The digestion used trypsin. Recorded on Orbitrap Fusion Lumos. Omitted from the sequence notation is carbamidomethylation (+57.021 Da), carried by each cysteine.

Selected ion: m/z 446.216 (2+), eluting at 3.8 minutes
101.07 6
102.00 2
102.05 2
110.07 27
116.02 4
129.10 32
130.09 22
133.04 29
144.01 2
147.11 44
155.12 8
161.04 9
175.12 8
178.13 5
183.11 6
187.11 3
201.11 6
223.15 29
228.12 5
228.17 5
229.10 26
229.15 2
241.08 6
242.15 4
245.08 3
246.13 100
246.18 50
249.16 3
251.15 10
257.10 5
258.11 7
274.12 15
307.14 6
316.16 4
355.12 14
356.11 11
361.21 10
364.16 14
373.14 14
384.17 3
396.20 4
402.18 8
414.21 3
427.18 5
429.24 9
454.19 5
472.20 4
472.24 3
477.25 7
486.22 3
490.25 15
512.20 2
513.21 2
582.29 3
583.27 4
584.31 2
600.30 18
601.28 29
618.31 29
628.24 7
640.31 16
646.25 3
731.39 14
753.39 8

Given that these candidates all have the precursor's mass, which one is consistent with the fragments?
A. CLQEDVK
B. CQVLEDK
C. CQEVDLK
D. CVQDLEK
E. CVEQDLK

Best fit: A
Matching b and y ions: 9 for A, 2 for B, 2 for C, 2 for D and 2 for E.

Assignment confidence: 99%
Peaks accounted for:
147.11: y1
246.18: y2
361.21: y3
490.25: y4
618.31: y5
731.39: y6
274.12: b2
402.18: b3
646.25: b5
129.10: y1-H2O
130.09: y1-NH3
228.17: y2-H2O
229.15: y2-NH3
472.24: y4-H2O
600.30: y5-H2O
601.28: y5-NH3
384.17: b3-H2O
513.21: b4-H2O
628.24: b5-H2O
133.04: a1
246.13: a2
242.15: int LQ
245.08: int ED
258.11: int QE
355.12: int QED-H2O
373.14: int QED
472.20: int QEDV
486.22: int LQED
101.07: Imm-Q
102.05: Imm-E